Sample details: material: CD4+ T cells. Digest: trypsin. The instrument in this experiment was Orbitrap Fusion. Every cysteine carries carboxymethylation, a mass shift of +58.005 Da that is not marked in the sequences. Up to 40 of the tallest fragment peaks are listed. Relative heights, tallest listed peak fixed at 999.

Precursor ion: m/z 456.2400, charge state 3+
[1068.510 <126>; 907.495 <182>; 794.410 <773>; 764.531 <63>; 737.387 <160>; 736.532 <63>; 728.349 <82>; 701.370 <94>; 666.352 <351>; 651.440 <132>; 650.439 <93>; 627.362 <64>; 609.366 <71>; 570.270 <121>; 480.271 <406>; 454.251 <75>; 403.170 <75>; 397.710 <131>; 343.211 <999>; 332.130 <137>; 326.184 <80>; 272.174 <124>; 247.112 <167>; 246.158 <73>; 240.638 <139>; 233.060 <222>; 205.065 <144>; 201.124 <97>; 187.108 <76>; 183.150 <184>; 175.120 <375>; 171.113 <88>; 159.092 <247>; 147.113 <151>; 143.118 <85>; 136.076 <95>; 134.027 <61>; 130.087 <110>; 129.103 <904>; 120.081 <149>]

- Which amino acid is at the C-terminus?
  R (arginine).

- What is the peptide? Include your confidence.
  KVACIGAWHPAR
Match confidence: high, 99%

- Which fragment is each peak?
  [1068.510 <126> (y(9)+); 907.495 <182> (y(8)+); 794.410 <773> (y(7)+); 764.531 <63> (unknown); 737.387 <160> (y(6)+); 736.532 <63> (unknown); 728.349 <82> (unknown); 701.370 <94> (b(7)+); 666.352 <351> (y(5)+); 651.440 <132> (unknown); 650.439 <93> (unknown); 627.362 <64> (unknown); 609.366 <71> (unknown); 570.270 <121> (unknown); 480.271 <406> (y(4)+); 454.251 <75> (y(8)++); 403.170 <75> (internal-ACIG); 397.710 <131> (y(7)++); 343.211 <999> (y(3)+); 332.130 <137> (internal-VAC); 326.184 <80> (y(3)-NH3+); 272.174 <124> (unknown); 247.112 <167> (unknown); 246.158 <73> (y(2)+); 240.638 <139> (y(4)++); 233.060 <222> (internal-AC); 205.065 <144> (internal-AC-CO); 201.124 <97> (unknown); 187.108 <76> (unknown); 183.150 <184> (unknown); 175.120 <375> (y(1)+); 171.113 <88> (internal-VA); 159.092 <247> (imm W); 147.113 <151> (unknown); 143.118 <85> (internal-VA-CO); 136.076 <95> (unknown); 134.027 <61> (unknown); 130.087 <110> (unknown); 129.103 <904> (unknown); 120.081 <149> (unknown)]